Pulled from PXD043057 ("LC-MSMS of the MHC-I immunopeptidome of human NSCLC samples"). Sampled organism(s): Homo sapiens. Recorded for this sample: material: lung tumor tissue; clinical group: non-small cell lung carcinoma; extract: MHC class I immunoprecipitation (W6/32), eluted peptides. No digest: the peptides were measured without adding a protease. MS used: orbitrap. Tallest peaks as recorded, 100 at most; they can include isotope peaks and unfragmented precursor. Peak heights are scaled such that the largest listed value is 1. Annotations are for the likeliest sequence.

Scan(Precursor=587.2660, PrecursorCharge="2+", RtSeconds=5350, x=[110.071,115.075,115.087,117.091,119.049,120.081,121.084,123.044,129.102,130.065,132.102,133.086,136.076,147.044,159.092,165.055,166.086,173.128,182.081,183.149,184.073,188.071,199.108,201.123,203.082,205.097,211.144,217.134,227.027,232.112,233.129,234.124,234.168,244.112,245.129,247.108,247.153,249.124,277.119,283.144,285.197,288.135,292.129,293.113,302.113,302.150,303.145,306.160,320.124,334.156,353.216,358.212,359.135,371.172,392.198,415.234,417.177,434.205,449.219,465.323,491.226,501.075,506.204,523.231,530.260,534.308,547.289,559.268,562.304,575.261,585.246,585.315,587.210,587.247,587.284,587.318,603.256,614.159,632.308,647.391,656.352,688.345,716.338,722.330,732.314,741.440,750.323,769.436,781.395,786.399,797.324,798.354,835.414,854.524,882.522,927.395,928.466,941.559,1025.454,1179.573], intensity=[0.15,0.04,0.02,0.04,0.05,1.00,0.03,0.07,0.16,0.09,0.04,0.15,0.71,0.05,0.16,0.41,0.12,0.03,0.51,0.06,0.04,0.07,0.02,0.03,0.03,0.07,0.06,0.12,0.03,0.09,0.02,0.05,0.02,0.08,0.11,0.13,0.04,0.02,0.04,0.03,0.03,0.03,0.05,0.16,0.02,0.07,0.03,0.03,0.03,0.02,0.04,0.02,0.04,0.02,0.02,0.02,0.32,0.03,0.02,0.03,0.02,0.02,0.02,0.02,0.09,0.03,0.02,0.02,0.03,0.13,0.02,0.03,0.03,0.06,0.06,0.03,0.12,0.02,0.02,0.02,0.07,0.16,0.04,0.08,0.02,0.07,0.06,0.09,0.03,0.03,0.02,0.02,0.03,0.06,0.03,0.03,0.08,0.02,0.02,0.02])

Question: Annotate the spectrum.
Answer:
y_1 +Y: 182.081
b_2 +IP: 211.144
b_3 +F: 358.212
b_4 +G: 415.234
b_5 +D: 530.260
b_6 +W: 716.338
y_2-H2O: 293.113
a_2: 183.149
a_6: 688.345
internal PFG: 302.150
internal FGD: 320.124
internal GDW: 359.135
internal PFGD: 417.177
internal FGDW: 506.204
internal PFGDW: 603.256
internal PFGDWF: 750.323
imm F: 120.081
imm Y: 136.076
imm W: 159.092
imm F iso1: 121.084

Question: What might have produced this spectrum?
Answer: IPFGDWFEY
Confidence: very strong, 99%
Other possibilities: -

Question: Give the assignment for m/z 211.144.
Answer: m/z 211.144: b_2, the first 2 residues (IP), charge 1+.

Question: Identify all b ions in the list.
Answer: b2, b3, b4, b5 and b6.